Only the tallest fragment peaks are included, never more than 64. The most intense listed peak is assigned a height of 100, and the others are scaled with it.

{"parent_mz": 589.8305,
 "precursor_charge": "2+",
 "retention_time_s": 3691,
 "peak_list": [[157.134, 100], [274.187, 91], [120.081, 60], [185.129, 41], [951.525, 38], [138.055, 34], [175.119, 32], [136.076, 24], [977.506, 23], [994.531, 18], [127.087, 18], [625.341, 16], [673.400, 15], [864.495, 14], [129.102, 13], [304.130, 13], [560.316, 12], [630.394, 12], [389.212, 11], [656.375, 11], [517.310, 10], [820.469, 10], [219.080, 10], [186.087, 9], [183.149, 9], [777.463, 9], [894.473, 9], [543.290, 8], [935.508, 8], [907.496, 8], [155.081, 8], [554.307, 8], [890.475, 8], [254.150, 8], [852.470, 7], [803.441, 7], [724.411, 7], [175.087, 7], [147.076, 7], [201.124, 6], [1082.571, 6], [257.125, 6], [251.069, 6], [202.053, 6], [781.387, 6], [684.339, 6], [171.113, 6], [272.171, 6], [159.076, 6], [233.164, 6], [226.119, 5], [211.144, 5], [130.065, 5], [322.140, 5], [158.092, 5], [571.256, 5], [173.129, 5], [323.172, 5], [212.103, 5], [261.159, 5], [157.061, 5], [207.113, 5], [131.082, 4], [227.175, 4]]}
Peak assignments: y(1) +R = 175.12, y(2) +V = 274.19, y(3) +D = 389.21, y(4) +K[Carbamyl] = 560.32, y(5) +I = 673.40, y(6) +F = 820.47, y(7) +S = 907.50, y(8) +S = 994.53, y(9)++ +L = 554.31, b(2) +AL = 185.13, y(1)-NH3 = 158.09, y(4)-NH3 = 543.29, y(5)-NH3 = 656.38, y(6)-NH3 = 803.44, y(7)-NH3 = 890.48, y(8)-NH3 = 977.51, b(3)-H2O = 254.15, a(2) = 157.13, internal LS-CO = 173.13, internal LS = 201.12, internal FI-CO = 233.16, internal FI = 261.16, internal SSF-H2O = 304.13, internal SSF = 322.14, Imm-F = 120.08
Proposed sequence: ALSSFIK[Carbamyl]DVR, 0.90
Modifications: carbamylation on K7 | Chemical formula: C52H87N15O16 | Calculated monoisotopic mass: 1177.6455 Da | Matched intensity: 58% | Backbone bonds with an ion: 9 of 9 | Organism: Salpingoeca rosetta | Measured neutral mass: 1177.646 Da

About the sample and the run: enzyme=trypsin.